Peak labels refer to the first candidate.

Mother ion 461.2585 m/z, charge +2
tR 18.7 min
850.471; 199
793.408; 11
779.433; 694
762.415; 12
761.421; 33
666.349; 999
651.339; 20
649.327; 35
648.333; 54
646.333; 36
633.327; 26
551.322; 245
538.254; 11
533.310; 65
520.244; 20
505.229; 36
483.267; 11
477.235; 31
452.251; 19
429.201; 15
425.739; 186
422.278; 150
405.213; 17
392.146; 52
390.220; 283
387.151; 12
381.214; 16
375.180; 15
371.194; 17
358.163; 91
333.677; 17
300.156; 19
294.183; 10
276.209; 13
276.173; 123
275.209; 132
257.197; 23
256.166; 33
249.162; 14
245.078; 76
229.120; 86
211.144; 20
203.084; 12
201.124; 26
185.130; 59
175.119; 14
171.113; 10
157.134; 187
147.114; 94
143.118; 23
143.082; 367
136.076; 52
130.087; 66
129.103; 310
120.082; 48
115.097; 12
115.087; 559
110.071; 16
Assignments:
ion	m/z
y1+ +K	147.114
y2+ +K	275.209
y3+ +F	422.278
y4+ +E	551.322
y5+ +D	666.349
y5++	333.677
y6+ +I	779.433
y6++	390.220
y7+ +A	850.471
y7++	425.739
b2+ +AA	143.082
b3+ +I	256.166
b4+ +D	371.194
y1-H2O+	129.103
y1-NH3+	130.087
y2-H2O+	257.197
y4-H2O+	533.310
y5-H2O+	648.333
y5-NH3+	649.327
y6-H2O+	761.421
y6-H2O++	381.214
a2+	115.087
prec-H2O++	452.251
int(AI-CO)	157.134
int(AI)	185.130
int(ID-CO)	201.124
int(ID)	229.120
int(DE)	245.078
int(FK)	276.173
int(AID)	300.156
int(IDE)	358.163
int(DEF)	392.146
int(EFK)	405.213
int(AIDE)	429.201
int(IDEF)	505.229
int(DEFK)	520.244
immonium F	120.082
Candidate peptides: {"AAIDEFKK": "99%"}
Mass error: +6.2 ppm | Source protein: ATP synthase subunit alpha (atpA, A0A4P6HP40) | Protein positions: 491-498 | Precursor neutral mass: 920.502 Da | Order taken from the database: none

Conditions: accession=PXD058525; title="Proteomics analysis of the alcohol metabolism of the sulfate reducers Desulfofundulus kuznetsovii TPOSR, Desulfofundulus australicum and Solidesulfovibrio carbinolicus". Conditions of this sample: material: cells; genotype: wild type; treatment: electron donor: methanol; dose: 20 mM; medium: sulfate basal medium with cobalt and vitamin B12; time: mid-exponential phase. The peptides come from proteins digested with trypsin. Instrument: Orbitrap Exploris 480; fragmentation: HCD.